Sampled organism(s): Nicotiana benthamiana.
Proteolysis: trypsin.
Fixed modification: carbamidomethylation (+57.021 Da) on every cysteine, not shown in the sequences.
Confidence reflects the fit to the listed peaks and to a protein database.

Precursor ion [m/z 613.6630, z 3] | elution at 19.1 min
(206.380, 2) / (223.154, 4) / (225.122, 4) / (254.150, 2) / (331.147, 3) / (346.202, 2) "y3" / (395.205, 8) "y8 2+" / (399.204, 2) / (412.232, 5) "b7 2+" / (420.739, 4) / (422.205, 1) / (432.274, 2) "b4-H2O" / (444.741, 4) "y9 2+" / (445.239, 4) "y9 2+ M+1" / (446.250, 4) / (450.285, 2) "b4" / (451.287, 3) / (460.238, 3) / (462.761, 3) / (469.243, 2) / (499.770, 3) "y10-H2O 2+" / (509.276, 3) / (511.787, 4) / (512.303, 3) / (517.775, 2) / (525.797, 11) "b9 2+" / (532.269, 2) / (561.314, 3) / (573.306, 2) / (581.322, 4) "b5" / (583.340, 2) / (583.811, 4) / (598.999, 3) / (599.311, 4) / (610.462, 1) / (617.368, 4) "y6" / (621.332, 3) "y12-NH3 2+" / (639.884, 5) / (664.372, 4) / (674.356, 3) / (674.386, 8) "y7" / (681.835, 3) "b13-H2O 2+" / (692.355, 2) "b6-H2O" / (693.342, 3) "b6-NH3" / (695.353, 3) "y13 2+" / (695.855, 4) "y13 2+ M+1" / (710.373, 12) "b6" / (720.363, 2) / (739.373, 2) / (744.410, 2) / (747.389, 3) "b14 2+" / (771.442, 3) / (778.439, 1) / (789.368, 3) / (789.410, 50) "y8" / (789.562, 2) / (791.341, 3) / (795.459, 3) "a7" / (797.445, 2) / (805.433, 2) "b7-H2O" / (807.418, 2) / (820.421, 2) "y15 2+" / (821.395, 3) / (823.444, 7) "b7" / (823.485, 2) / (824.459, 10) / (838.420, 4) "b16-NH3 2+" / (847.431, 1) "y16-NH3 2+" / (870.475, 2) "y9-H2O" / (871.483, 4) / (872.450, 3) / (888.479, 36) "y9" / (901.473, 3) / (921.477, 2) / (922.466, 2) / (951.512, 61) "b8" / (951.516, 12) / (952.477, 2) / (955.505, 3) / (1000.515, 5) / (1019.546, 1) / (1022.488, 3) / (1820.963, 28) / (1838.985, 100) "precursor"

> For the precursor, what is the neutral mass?
1837.967 Da, from (m/z − 1.00728) × 3.

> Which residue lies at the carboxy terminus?
Lysine (K).

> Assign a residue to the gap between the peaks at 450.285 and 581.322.
The observed gap, 131.037, agrees with the residue mass of methionine (M), 131.040.

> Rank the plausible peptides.
KAHLMEIQVN[Deamidated]GGTIAQK 99%

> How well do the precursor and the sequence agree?
-2.6 ppm, based on a calculated m/z of 613.6646.